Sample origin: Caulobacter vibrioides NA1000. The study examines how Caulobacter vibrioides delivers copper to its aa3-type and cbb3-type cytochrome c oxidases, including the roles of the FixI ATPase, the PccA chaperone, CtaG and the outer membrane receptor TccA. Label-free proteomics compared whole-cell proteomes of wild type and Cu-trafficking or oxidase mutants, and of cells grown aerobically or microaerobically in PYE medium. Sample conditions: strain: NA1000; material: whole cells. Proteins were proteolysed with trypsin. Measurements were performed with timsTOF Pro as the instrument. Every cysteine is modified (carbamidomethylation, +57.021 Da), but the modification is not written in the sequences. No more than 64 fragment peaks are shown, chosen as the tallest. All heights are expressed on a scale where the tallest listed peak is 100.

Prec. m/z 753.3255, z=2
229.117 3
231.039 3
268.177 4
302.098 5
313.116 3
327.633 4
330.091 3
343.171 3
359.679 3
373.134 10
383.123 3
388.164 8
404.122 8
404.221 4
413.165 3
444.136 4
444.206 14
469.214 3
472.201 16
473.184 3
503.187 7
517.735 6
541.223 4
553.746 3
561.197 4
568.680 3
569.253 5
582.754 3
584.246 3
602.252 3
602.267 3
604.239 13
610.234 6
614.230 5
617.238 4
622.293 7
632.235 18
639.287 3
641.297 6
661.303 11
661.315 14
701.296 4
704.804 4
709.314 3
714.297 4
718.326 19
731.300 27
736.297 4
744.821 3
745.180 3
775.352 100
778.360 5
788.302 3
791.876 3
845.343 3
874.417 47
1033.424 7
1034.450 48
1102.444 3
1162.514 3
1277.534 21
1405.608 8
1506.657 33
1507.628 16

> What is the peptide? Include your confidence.
VEDGACVGGPCTGAR
Match probability: 99%

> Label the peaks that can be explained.
404.221  y4
661.303  y6
718.326  y7
775.352  y8
874.417  y9
1034.450  y10
517.735  y10++
1162.514  y12
1277.534  y13
229.117  b2
472.201  b5
632.235  b6
731.300  b7
845.343  b9
1102.444  b11
701.296  y7-NH3
614.230  b6-H2O
444.206  a5
604.239  a6
744.821  p-NH3++
302.098  EDG internal
373.134  EDGA internal
388.164  GACV internal
404.122  DGAC internal

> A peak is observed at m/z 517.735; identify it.
The identity of the m/z 517.735 peak is y10++: the last 10 residues (CVGGPCTGAR), charge 2+.